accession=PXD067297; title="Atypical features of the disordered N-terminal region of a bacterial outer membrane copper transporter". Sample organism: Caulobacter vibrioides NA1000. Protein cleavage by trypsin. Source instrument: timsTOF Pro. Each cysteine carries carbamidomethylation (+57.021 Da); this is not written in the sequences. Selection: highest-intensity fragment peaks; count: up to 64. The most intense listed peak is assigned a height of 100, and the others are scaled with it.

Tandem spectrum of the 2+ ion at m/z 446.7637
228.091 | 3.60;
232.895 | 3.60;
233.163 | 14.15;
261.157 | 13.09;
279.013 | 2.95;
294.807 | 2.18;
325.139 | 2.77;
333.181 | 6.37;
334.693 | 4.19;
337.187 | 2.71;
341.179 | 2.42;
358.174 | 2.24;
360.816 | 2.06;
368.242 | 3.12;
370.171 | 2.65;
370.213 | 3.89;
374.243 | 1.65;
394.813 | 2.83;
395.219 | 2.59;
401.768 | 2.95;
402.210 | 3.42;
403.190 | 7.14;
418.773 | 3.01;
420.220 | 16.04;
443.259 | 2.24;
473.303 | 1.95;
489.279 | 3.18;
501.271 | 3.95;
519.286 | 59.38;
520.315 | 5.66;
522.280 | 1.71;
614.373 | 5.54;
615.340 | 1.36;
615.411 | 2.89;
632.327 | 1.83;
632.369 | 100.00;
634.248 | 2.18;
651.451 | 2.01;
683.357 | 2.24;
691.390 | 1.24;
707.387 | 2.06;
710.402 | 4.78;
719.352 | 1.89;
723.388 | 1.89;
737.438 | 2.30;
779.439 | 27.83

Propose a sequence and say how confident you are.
{"LFLVSSAR": "99%"}

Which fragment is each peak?
m/z 632.369: y6
m/z 519.286: y5
m/z 779.439: y7
m/z 420.220: y4
m/z 233.163: a2
m/z 261.157: b2
m/z 403.190: y4-NH3
m/z 501.271: y5-H2O
m/z 402.210: y4-H2O
m/z 374.243: b3
m/z 615.340: y6-NH3